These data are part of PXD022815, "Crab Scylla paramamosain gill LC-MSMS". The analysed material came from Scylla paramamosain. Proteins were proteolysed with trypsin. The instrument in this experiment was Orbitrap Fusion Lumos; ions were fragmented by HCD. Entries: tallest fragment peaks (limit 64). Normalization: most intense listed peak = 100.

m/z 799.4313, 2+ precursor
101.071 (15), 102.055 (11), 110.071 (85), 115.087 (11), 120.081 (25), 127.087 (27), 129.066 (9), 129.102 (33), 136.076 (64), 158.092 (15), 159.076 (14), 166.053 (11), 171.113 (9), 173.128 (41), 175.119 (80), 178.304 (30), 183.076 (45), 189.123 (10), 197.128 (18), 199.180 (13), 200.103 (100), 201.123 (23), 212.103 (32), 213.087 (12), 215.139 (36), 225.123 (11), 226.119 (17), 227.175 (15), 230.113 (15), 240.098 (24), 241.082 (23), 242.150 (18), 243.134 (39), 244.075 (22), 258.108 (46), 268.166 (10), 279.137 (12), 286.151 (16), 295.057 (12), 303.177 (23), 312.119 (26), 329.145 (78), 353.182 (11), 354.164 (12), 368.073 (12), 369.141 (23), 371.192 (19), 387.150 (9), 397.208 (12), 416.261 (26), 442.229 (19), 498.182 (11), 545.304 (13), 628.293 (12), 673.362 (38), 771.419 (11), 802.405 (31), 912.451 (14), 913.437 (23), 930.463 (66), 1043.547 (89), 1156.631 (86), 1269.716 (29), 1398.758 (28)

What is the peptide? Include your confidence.
AQEILIQEQEIQR - firm

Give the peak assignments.
101.07	imm. Q
102.06	imm. E
158.09	y1-NH3
175.12	y1
183.08	b2-NH3
199.18	int IL-CO
200.10	b2
215.14	int EI-CO
225.12	int EI-H2O
227.18	int IL
230.11	int QE-CO
240.10	int QE-H2O
242.15	int IQ
243.13	int EI
258.11	int QE
286.15	y2-NH3
303.18	y2
312.12	b3-NH3
329.15	b3
353.18	int QEI-H2O
369.14	int EQE-H2O
371.19	int QEI
387.15	int EQE
416.26	y3
442.23	b4
545.30	y4
673.36	y5
802.41	y6
912.45	y7-H2O
913.44	y7-NH3
930.46	y7
1043.55	y8
1156.63	y9
1269.72	y10
1398.76	y11